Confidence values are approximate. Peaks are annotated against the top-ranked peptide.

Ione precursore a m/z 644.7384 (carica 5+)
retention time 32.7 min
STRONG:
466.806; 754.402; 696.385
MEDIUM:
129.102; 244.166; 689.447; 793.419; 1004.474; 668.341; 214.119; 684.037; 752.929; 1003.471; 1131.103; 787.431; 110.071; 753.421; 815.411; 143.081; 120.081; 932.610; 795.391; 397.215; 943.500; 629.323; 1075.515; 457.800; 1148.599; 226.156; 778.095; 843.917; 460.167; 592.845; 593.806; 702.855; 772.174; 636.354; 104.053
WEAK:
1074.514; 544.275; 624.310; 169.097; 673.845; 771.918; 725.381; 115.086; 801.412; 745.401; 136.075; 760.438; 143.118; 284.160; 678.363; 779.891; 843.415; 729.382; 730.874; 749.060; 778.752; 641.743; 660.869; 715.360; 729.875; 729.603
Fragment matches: 120.081: immonium F, 129.102: y1-H2O, 214.119: b2, 544.275: y10^2, 593.806: y11^2, 629.323: y12^2, 702.855: y13^2, 801.412: b14^2
Peptide: VNLKPTEFDKDSINITFAVDGGELSRPEK (60%) / none of these (40%)
Neutral mass: 3218.656 Da

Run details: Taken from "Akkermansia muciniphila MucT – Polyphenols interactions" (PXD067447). Species: Akkermansia muciniphila ATCC BAA-835. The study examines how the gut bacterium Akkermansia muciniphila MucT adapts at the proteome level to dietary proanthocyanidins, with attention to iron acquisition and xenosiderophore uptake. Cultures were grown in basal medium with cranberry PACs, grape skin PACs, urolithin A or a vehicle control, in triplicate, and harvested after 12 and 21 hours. Sample conditions: strain: MucT (ATCC BAA-835); material: cells; medium: basal medium; treatment: vehicle control; time: 12 h. Enzymatic digestion was performed using trypsin. MS/MS on Orbitrap Exploris 480, fragmentation by HCD.